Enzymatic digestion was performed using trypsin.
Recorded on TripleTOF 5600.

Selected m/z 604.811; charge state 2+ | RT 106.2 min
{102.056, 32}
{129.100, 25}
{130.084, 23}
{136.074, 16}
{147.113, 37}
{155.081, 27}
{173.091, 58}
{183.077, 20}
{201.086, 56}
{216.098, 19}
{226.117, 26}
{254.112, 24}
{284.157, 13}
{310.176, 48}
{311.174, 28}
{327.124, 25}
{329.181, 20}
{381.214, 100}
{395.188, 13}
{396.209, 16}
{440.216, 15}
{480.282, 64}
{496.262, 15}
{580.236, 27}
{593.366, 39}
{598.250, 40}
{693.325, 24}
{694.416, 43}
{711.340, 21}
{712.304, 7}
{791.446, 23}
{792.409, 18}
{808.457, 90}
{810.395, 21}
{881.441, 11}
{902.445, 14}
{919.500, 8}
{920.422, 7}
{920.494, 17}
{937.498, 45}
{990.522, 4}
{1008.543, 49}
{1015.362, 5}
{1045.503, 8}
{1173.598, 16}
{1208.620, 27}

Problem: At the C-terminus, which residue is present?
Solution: Lysine (K)

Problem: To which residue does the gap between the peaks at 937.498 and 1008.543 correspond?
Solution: A difference of 71.045 is observed; it matches alanine (A), residue mass 71.037.

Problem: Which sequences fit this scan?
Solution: EAAENTLVAYK
P(correct): 99%
Alternatives: nothing close

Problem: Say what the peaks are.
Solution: 102.056 a1, 130.084 y1-NH3, 136.074 Imm-Y, 147.113 y1, 173.091 a2, 183.077 b2-H2O, 201.086 b2, 216.098 int. NT, 254.112 b3-H2O, 310.176 y2, 311.174 int. NTL-H2O, 329.181 int. NTL, 381.214 y3, 480.282 y4, 496.262 y9-NH3 2+, 593.366 y5, 598.250 b6-H2O, 694.416 y6, 808.457 y7, 810.395 b8-H2O, 881.441 b9-H2O, 937.498 y8, 990.522 y9-H2O, 1008.543 y9, 1208.620 precursor

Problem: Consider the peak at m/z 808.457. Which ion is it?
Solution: What appears at m/z 808.457 is y7, namely the last 7 residues (NTLVAYK), charge 1+.